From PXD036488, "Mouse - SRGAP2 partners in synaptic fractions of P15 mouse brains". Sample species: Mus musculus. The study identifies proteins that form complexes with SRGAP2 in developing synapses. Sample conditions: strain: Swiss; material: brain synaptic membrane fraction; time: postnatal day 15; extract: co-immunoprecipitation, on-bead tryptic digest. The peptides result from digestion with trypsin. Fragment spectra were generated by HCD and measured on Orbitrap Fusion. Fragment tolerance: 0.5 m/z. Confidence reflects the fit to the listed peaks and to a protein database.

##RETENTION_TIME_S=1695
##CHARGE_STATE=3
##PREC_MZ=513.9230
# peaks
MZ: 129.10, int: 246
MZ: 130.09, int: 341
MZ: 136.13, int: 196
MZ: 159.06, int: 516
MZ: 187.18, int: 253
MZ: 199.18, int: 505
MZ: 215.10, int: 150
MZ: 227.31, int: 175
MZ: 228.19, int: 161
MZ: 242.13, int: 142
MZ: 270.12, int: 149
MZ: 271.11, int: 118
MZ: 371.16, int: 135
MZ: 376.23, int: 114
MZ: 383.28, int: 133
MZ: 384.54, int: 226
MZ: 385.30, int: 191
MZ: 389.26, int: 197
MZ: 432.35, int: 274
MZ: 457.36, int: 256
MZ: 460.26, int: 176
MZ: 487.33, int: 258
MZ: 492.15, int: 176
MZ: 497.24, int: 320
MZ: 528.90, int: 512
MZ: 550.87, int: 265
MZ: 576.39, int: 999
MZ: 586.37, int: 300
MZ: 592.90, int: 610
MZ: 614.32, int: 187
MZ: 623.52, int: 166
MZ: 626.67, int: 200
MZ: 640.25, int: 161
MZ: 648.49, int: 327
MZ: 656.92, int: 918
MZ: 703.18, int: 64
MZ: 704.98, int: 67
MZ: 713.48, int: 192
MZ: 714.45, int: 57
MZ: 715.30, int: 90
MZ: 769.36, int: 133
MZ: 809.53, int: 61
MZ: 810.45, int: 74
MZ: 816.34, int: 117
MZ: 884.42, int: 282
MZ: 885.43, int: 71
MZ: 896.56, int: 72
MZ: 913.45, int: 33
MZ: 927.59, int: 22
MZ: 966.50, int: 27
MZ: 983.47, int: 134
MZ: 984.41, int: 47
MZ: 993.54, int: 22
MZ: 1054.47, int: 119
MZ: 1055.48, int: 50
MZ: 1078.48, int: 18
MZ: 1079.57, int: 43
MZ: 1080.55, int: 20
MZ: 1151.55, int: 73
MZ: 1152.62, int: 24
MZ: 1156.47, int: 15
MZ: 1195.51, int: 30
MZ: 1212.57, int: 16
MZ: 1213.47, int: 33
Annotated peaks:
immonium W: 159.06
b2-H2O or y2-H2O: 270.12
b3-H2O: 371.16
y6-H2O²⁺: 376.23
b3: 389.26
y8²⁺: 492.15
y10²⁺: 576.39
y11²⁺ or b11²⁺: 626.67
y5: 640.25
y6: 769.36
y7: 884.42
y7+i: 885.43
y8-NH3: 966.50
y8: 983.47
y8+i: 984.41
y9: 1054.47
y9+i: 1055.48
y10: 1151.55
y10+i: 1152.62
Matches:
1) WTTPAVDEHSQLR, 0.99
Modified residues: none; Elemental formula: C67H102N20O22; Calculated monoisotopic mass: 1538.7478 Da; Error: -0.4 ppm; Backbone bonds with an ion: 6 of 12; Protein's organism: Mus musculus; Neutral mass: 1538.747 Da; Residues whose order the peaks leave open: W1-T3, H9-R13